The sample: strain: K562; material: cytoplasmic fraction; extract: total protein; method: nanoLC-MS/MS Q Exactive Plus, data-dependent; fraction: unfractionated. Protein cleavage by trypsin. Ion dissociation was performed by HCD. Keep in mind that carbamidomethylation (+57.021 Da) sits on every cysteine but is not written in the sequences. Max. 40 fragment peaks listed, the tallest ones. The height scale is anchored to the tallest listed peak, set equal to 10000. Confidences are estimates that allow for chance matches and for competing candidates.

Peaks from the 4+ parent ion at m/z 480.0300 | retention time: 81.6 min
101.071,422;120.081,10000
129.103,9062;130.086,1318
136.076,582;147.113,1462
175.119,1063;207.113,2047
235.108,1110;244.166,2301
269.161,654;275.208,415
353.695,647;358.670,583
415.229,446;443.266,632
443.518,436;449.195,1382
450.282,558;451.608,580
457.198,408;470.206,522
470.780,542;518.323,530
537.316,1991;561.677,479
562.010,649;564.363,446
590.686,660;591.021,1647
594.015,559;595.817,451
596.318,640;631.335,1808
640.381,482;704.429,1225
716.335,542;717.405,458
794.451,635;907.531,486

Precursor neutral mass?
From (m/z − 1.00728) × 4 we get 1916.091 Da.

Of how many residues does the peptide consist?
Length: 16 residues.

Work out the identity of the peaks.
175.12 is y1; 450.28 is y3; 537.32 is y4; 269.16 is y4^2; 794.45 is y7; 907.53 is y8; 518.32 is y9^2; 640.38 is y11^2; 704.43 is y12^2; 561.68 is y14^3; 590.69 is y15^3; 443.27 is y15^4; 235.11 is b2; 717.41 is b6-18; 207.11 is a2; 120.08 is immonium F; 443.52 is y15^4 iso1; 562.01 is y14^3 iso1

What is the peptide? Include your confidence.
FSFKKPFKLSGLSFKR 0.90